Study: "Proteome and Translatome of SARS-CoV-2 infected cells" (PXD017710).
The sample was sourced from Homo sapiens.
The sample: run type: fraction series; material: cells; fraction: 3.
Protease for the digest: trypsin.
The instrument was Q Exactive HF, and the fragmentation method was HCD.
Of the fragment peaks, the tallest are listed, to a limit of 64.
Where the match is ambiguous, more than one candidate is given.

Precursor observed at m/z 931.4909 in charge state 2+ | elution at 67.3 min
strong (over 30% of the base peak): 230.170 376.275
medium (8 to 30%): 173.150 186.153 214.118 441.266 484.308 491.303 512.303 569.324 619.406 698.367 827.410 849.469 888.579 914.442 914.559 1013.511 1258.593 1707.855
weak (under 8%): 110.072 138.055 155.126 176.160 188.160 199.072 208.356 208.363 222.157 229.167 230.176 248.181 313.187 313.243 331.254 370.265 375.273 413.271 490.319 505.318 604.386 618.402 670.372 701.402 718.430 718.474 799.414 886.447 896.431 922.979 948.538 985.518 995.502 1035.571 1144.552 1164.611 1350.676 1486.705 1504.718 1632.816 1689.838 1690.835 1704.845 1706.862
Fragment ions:
376.275 → y(1)
491.303 → y(2)
604.386 → y(3)
718.430 → y(4)
849.469 → y(5)
948.538 → y(6)
1035.571 → y(7)
1164.611 → y(8)
1350.676 → y(10)
441.266 → b(2)
512.303 → b(3)
569.324 → b(4)
698.367 → b(5)
827.410 → b(6)
914.442 → b(7)
1013.511 → b(8)
1144.552 → b(9)
1258.593 → b(10)
1486.705 → b(12)
701.402 → y(4)-NH3
896.431 → b(7)-H2O
995.502 → b(8)-H2O
413.271 → a(2)
484.308 → a(3)
670.372 → a(5)
799.414 → a(6)
886.447 → a(7)
985.518 → a(8)
922.979 → p-NH3++
230.170 → whole tag
First choice: [TMT6plex]-PNAGEESVMNLDK[TMT6plex]
Confidence: 0.99
Close rivals: none in contention
Chemical formula: C73[13C]8H134N18[15N]2O27S
Calculated mass: 1860.9657 Da
Source protein: Succinate dehydrogenase [ubiquinone] flavoprotein subunit, mitochondrial (SDHA, P31040)
Protein's organism: Homo sapiens